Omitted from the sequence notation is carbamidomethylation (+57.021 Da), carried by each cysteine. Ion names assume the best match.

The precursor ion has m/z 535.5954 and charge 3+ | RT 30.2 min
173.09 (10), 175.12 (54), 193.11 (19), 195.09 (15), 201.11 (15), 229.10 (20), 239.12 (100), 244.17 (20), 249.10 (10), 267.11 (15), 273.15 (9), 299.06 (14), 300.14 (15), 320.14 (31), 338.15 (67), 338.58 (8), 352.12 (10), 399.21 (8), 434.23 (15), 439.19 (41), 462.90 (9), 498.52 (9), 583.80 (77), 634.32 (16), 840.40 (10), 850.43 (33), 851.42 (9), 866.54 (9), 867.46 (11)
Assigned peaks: a(2) = 173.09; y(1) = 175.12; internal PM-CO = 201.11; internal PM = 229.10; internal HT = 239.12; internal EH-H2O = 249.10; internal EH = 267.11; internal PMA = 300.14; b(3)-H2O = 320.14; b(3) = 338.15; y(8)++ = 434.23; b(4) = 439.19; y(11)++ = 583.80; y(12)++ = 634.32; y(8)-NH3 = 850.43; y(8) = 867.46
Match: AEHTPMAPGGSTHRR, probability 90%
Modified residues: none
Formula: C65H105N25O21S
Monoisotopic mass: 1603.7638 Da
Error: +0.4 ppm
Intensity explained: 78%
Backbone bonds with an ion: 4 of 14
Protein: ARF GTPase-activating protein GIT1 (GIT1, Q9Y2X7)
Position in protein: 488-502
Taxon: Homo sapiens
Residues whose order the peaks leave open: A1-H3, P5-A7, P8-R14

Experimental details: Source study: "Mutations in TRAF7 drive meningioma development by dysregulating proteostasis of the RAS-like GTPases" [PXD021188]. The biological material was derived from Homo sapiens. Digestion of the proteins employed trypsin. The spectra were recorded on Q Exactive HF.